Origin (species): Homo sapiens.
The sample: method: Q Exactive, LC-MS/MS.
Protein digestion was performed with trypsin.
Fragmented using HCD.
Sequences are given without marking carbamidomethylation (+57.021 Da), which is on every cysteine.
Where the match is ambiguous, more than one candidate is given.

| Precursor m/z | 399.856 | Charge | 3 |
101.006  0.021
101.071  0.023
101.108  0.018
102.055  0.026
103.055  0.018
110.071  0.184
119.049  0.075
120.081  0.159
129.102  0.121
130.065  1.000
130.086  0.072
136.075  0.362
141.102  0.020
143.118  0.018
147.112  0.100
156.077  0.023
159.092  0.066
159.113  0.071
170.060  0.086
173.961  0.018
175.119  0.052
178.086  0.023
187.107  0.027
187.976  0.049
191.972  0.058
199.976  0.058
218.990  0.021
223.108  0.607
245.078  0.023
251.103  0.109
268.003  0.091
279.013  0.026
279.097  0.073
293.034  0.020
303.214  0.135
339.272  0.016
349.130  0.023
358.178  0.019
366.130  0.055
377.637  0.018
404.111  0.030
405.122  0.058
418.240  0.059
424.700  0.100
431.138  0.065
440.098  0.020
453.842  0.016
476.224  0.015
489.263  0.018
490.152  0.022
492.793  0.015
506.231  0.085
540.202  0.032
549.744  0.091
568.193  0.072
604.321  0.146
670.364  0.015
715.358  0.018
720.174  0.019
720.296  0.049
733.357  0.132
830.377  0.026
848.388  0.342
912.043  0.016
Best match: VSYDEWN[Deamidated]RK (confidence 0.99)
Calculated monoisotopic mass: 1196.5462 Da
Protein match: Glycogen debranching enzyme (AGL, P35573)
Organism: Homo sapiens
Measured neutral mass: 1196.546 Da
Order not fixed by the main ion series: none
Matched peaks:
  147.112 y1
  303.214 y2
  418.240 y3
  604.321 y4
  733.357 y5
  848.388 y6
  424.700 y6²⁺
  506.231 y7²⁺
  549.744 y8²⁺
  187.107 b2
  129.102 y1-H2O
  130.086 y1-NH3
  715.358 y5-H2O
  358.178 y5-H2O²⁺
  830.377 y6-H2O
  159.113 a2
  366.130 int SYD
  101.108 imm. K
  102.055 imm. E
  136.075 imm. Y
  159.092 imm. W